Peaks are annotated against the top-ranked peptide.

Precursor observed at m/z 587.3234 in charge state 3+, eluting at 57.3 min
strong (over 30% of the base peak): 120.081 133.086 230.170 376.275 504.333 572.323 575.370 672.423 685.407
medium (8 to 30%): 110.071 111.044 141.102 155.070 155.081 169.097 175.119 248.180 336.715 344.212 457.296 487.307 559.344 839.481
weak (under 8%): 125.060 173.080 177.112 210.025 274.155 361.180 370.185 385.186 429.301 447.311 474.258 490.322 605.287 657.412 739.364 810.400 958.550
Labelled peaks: {"Imm-F": 120.081, "cleaved tag": 230.170, "y1": 376.275, "y2-18": 429.301, "y2": 447.311, "y3-17": 487.307, "y3": 504.333, "b4": 739.364, "b5": 810.400}
Sequence: (tmt)-M(ox)FNTAFDALGAK(tmt)
Confidence: 90%
Calculated mass: 1758.9380 Da | Precursor mass error: +5.9 ppm | Explained intensity: 31% | Bonds covered: 5 of 11 | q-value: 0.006 | Residues whose order the peaks leave open: M1-T4, F6-L9
Likely co-fragmented peptide: (tmt)-NLDLPGFTPAQK(tmt) (3+, m/z 587.01): b2 457.296, b3 572.323, y3 575.370, y4 672.423, b4 685.407, b6 839.481

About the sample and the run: Enzyme used for proteolysis: trypsin.